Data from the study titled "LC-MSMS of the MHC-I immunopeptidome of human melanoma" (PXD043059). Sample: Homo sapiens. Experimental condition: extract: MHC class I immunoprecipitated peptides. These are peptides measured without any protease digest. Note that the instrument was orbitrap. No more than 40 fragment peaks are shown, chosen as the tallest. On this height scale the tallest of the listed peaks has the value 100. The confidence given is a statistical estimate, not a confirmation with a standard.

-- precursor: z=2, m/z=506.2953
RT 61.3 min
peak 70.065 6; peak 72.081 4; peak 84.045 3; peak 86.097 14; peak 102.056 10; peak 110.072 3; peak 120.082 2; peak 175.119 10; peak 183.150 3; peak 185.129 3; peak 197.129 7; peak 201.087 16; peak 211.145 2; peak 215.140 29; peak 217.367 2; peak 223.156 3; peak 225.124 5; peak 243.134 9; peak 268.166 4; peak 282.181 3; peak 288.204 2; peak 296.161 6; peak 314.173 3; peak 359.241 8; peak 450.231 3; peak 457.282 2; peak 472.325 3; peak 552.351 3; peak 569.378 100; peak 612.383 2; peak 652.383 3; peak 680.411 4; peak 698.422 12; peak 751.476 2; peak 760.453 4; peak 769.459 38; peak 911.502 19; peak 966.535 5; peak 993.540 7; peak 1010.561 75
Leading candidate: ELAEPIAIR
Confidence: high, 99%
Calculated monoisotopic mass: 1010.5760 Da; Error: +0.0 ppm; Share of listed intensity explained: 66%; Bonds covered: 7 of 8; Source protein: Bifunctional glutamate/proline--tRNA ligase (EPRS1, P07814); Location: 1111-1119; Neutral mass: 1010.576 Da
Matched peaks:
  175.12 y1+
  288.20 y2+
  359.24 y3+
  472.33 y4+
  569.38 y5+
  698.42 y6+
  769.46 y7+
  243.13 b2+
  314.17 b3+
  552.35 y5-NH3+
  680.41 y6-H2O+
  225.12 b2-H2O+
  296.16 b3-H2O+
  102.06 a1+
  215.14 a2+
  183.15 int. PI-CO
  185.13 int. LA
  201.09 int. AE
  211.15 int. PI
  282.18 int. PIA
  70.07 immonium P
  84.05 immonium E-H2O
  86.10 immonium L/I